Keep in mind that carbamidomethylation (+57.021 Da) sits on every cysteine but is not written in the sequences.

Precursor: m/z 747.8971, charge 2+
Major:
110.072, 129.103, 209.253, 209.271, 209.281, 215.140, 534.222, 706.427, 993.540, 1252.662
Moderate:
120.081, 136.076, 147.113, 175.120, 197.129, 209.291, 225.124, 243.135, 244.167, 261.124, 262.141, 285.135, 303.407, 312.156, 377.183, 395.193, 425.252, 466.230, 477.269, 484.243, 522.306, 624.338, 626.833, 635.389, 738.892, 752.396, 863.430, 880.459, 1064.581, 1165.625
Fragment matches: a2 at 215.140, y8 at 993.540, y11 at 1252.662, y1-H2O at 129.103, y9 at 1064.581, y7 at 880.459, y4 at 477.269, y10 at 1165.625, y5 at 624.338, y1 at 147.113, y7-NH3 at 863.430, b5-H2O at 484.243, b2 at 243.135, imm F at 120.081, y6 at 752.396, y2 at 262.141, p-H2O++ at 738.892, b2-H2O at 225.124, y11++ at 626.833, b3-H2O at 312.156
Call: ELSTALQQFSKDK [high]
Precursor error: +4.7 ppm | Intensity explained: 47% | Bonds covered: 10 of 12 | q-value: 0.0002 | Source protein: Probable enoyl-CoA hydratase, mitochondrial (Echs1, Q7JR58) | Organism: Drosophila melanogaster | Measured neutral mass: 1493.780 Da

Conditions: The sample originates from Drosophila melanogaster. Digested with trypsin. Method used for fragmentation: HCD.